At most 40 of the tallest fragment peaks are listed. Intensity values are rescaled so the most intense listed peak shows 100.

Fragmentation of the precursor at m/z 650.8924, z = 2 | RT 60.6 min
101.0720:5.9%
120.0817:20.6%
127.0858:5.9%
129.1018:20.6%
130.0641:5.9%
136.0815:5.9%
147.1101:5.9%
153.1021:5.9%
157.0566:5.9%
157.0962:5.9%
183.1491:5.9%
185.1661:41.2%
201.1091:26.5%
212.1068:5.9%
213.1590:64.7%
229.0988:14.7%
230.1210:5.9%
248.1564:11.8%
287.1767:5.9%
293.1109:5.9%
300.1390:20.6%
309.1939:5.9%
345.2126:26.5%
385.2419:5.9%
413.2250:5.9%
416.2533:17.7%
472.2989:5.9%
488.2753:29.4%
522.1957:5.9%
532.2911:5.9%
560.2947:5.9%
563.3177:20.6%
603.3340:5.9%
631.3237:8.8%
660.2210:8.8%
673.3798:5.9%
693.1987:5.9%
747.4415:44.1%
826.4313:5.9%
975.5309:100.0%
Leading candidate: VLLPMAIFAPTK (0.99)
Mods: none; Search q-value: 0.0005; Neutral mass: 1299.770 Da; Order not fixed by the main ion series: V1-L2, P4-M5, A6-I7
Annotated peaks: 975.5309 is y9, 213.1590 is b2, 747.4415 is y7, 185.1661 is a2, 488.2753 is y9++, 345.2126 is y3, 120.0817 is imm. F, 129.1018 is y1-H2O, 300.1390 is int PMA, 563.3177 is y5, 416.2533 is y4, 229.0988 is int PM, 248.1564 is y2, 631.3237 is int PMAIFA, 147.1101 is y1

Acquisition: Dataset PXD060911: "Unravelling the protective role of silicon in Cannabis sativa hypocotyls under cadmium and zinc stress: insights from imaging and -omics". Derived from Cannabis sativa. Sample conditions: material: hypocotyl; treatment: cadmium + silicon. Enzymatic digestion was performed using trypsin. For these measurements the instrument was TripleTOF 6600 and fragmentation was done by CID.